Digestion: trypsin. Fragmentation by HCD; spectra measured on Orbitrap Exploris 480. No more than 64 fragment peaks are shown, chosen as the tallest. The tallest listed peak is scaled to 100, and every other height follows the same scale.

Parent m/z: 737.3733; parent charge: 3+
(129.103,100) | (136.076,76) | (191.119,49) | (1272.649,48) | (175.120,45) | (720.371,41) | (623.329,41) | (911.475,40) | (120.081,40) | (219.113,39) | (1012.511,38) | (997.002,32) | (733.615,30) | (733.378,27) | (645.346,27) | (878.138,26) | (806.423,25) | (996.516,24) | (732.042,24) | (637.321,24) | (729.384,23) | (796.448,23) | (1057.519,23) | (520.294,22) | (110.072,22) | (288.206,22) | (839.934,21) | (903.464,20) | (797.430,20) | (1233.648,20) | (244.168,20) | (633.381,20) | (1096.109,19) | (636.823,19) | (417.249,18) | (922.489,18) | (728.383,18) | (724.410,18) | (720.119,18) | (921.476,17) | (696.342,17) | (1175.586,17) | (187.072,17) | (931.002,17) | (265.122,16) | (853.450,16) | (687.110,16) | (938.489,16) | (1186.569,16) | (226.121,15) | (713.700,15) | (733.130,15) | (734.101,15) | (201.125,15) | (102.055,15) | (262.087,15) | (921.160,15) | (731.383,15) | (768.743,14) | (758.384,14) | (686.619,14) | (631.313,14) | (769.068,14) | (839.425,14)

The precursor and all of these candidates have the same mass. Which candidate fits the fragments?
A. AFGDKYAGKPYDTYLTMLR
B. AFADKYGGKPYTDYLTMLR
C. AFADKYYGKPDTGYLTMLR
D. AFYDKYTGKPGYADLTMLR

B
Matches among the b and y ions: 13 for A, 17 for B, 11 for C and 7 for D.

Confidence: 99%
Annotated peaks: Imm-Y = 136.076 | a2 = 191.119 | y10 = 1272.649 | y1 = 175.120 | y12-H2O²⁺ = 720.371 | y7 = 911.475 | Imm-F = 120.081 | b2 = 219.113 | y8 = 1012.511 | y17²⁺ = 996.516 | y10²⁺+i = 637.321 | y12²⁺ = 729.384 | y6 = 796.448 | y4 = 520.294 | y2 = 288.206 | y15²⁺ = 903.464 | y5 = 633.381 | y10²⁺ = 636.823 | b6 = 696.342 | y9 = 1175.586 | int. AD = 187.072 | int. YT = 265.122 | b9 = 938.489 | y18³⁺ = 713.700 | precursor-H2O³⁺ = 731.383 | y14²⁺ = 839.425